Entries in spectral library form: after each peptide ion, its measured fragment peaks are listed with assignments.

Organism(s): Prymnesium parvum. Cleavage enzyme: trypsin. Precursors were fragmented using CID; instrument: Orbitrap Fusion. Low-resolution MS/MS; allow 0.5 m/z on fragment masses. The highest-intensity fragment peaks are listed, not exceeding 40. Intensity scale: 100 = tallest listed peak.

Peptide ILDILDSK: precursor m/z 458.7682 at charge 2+
> x = 199.2 | height = 34 | annotation = a2
> x = 200.2 | height = 3
> x = 201.1 | height = 3
> x = 216.2 | height = 2 | annotation = y2-H2O
> x = 221.0 | height = 12
> x = 226.9 | height = 2
> x = 227.2 | height = 36 | annotation = b2
> x = 228.2 | height = 5
> x = 234.2 | height = 13 | annotation = y2
> x = 235.2 | height = 2
> x = 239.1 | height = 2
> x = 262.1 | height = 2
> x = 272.2 | height = 4
> x = 295.1 | height = 9
> x = 342.2 | height = 9 | annotation = b3
> x = 349.2 | height = 5 | annotation = y3
> x = 369.1 | height = 30
> x = 409.3 | height = 3
> x = 419.2 | height = 8
> x = 420.2 | height = 3
> x = 427.3 | height = 6 | annotation = a4
> x = 441.2 | height = 2
> x = 443.1 | height = 6
> x = 449.7 | height = 5
> x = 450.2 | height = 5
> x = 480.3 | height = 5
> x = 490.3 | height = 4
> x = 561.3 | height = 2
> x = 568.5 | height = 3 | annotation = b5
> x = 575.4 | height = 7 | annotation = y5
> x = 576.4 | height = 2 | annotation = y5 isotope
> x = 587.8 | height = 5
> x = 588.3 | height = 3
> x = 655.3 | height = 2
> x = 683.4 | height = 8 | annotation = b6
> x = 684.4 | height = 3 | annotation = b6 isotope
> x = 690.4 | height = 100 | annotation = y6
> x = 691.4 | height = 40 | annotation = y6 isotope
> x = 803.5 | height = 8 | annotation = y7
> x = 804.4 | height = 4 | annotation = y7 isotope
Chance of being right: 0.99

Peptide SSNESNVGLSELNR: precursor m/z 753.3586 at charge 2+
> x = 531.2 | height = 14 | annotation = y4
> x = 610.4 | height = 17
> x = 618.4 | height = 64 | annotation = y5
> x = 619.1 | height = 19
> x = 632.4 | height = 18
> x = 666.4 | height = 14 | annotation = y12++
> x = 677.5 | height = 19
> x = 677.9 | height = 14
> x = 678.4 | height = 13
> x = 683.4 | height = 14
> x = 700.4 | height = 16 | annotation = b7-H2O
> x = 701.3 | height = 29
> x = 701.9 | height = 29
> x = 717.1 | height = 14
> x = 718.4 | height = 42 | annotation = b7
> x = 719.3 | height = 18 | annotation = b7 isotope
> x = 722.7 | height = 16
> x = 726.7 | height = 12
> x = 727.0 | height = 14
> x = 731.5 | height = 22 | annotation = y6
> x = 732.2 | height = 15
> x = 735.3 | height = 27
> x = 735.8 | height = 28
> x = 736.3 | height = 17
> x = 736.8 | height = 14
> x = 741.7 | height = 33
> x = 744.3 | height = 52
> x = 744.8 | height = 100 | annotation = p-H2O++
> x = 745.4 | height = 24
> x = 788.5 | height = 84 | annotation = y7
> x = 789.4 | height = 25 | annotation = y7 isotope
> x = 871.2 | height = 17
> x = 887.5 | height = 26 | annotation = y8
> x = 888.3 | height = 16
> x = 888.7 | height = 15
> x = 1001.5 | height = 14 | annotation = y9
> x = 1061.6 | height = 12
> x = 1066.0 | height = 13
> x = 1088.8 | height = 17 | annotation = y10
> x = 1089.9 | height = 13 | annotation = y10 isotope
Chance of being right: 0.99

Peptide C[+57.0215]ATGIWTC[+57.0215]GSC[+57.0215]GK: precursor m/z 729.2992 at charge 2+
> x = 342.2 | height = 13
> x = 371.3 | height = 9
> x = 400.2 | height = 34
> x = 451.2 | height = 11 | annotation = y4
> x = 458.3 | height = 17
> x = 475.3 | height = 15 | annotation = a5
> x = 485.2 | height = 13 | annotation = b5-H2O
> x = 503.3 | height = 33 | annotation = b5
> x = 541.3 | height = 9
> x = 548.8 | height = 8
> x = 580.2 | height = 8
> x = 588.5 | height = 8
> x = 599.2 | height = 13
> x = 614.0 | height = 8 | annotation = y11++
> x = 615.0 | height = 12
> x = 626.2 | height = 12
> x = 650.6 | height = 11
> x = 668.0 | height = 8
> x = 668.4 | height = 12 | annotation = y6
> x = 673.4 | height = 8
> x = 676.4 | height = 8
> x = 684.9 | height = 10
> x = 689.6 | height = 17
> x = 710.5 | height = 23
> x = 711.2 | height = 24
> x = 711.6 | height = 37
> x = 712.4 | height = 39
> x = 719.8 | height = 32
> x = 720.3 | height = 37 | annotation = p-H2O++
> x = 769.3 | height = 28 | annotation = y7
> x = 771.0 | height = 9
> x = 772.3 | height = 10 | annotation = b7-H2O
> x = 784.4 | height = 10
> x = 897.4 | height = 14
> x = 955.4 | height = 100 | annotation = y8
> x = 972.5 | height = 24
> x = 992.5 | height = 10
> x = 1094.4 | height = 8 | annotation = b10
> x = 1125.5 | height = 19 | annotation = y10
> x = 1226.5 | height = 20 | annotation = y11
Chance of being right: 0.99